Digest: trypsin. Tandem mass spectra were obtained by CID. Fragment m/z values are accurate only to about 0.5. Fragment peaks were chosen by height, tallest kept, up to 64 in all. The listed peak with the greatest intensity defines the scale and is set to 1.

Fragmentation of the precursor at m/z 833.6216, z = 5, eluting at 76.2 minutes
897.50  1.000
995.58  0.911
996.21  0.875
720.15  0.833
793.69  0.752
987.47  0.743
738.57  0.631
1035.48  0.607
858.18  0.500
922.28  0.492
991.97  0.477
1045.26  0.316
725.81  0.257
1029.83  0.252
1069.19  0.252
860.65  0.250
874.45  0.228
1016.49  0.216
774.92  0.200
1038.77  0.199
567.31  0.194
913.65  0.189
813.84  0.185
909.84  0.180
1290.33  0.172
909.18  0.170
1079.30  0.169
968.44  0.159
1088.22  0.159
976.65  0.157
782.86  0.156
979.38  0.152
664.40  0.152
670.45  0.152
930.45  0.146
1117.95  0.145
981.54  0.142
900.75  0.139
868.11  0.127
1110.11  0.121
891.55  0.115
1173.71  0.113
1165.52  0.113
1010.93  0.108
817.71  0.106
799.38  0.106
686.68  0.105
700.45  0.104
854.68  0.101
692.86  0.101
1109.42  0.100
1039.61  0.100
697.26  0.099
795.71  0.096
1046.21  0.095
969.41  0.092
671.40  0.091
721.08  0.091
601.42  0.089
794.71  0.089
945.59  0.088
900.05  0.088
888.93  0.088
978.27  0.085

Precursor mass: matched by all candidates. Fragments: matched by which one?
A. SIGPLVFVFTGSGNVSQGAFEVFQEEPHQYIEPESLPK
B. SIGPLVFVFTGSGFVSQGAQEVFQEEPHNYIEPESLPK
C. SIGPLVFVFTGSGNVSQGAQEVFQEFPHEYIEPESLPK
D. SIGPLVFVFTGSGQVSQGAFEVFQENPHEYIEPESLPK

(C)
Matching b and y ions: 15 for A, 12 for B, 25 for C and 13 for D.

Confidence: confident, 99%
Fragment ions:
ion	m/z
y6	670.45
y7 +E	799.38
y12(2+)	720.15
y13(2+) +F	793.69
y14(2+) +E	858.18
y15(2+) +Q	922.28
y16(2+) +F	995.58
y17(2+) +V	1045.26
y19(2+) +QE	1173.71
y23(3+)	897.50
y26(3+) +GNV	987.47
y28(3+) +GS	1035.48
b6	567.31
b15(2+)	738.57
b21(2+)	1038.77
b22(2+) +V	1088.22
b25(2+) +FQE	1290.33